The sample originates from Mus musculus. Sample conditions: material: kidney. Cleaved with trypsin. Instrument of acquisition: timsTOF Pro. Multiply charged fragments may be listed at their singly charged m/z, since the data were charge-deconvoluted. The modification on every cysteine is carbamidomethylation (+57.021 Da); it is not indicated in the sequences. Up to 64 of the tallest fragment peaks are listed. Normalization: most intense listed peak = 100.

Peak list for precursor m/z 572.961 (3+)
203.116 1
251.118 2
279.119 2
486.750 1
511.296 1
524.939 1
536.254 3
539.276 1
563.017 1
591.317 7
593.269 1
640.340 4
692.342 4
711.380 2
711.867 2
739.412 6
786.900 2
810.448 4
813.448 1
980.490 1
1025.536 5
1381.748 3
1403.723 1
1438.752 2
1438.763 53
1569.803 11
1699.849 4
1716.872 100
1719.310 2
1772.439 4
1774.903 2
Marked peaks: 511.296 = y4, 640.340 = y5, 739.412 = y6, 810.448 = y7, 1025.536 = y9, 591.317 = y11++, 1381.748 = y12, 1438.763 = y13, 1569.803 = y14, 279.119 = b2, 536.254 = b4, 593.269 = b5, 692.342 = b6, 539.276 = b10++, 711.380 = y13-NH3++, 251.118 = a2, 1716.872 = prec
Top candidate: FMGK[Lactyl]GVSQAVEHINK (prob. 0.90)
Modifications: lactylation on K4
Calculated mass: 1715.8665 Da
Explained intensity: 89%
Neutral mass: 1715.861 Da
Stretches of unproven order: S7-Q8, H12-K15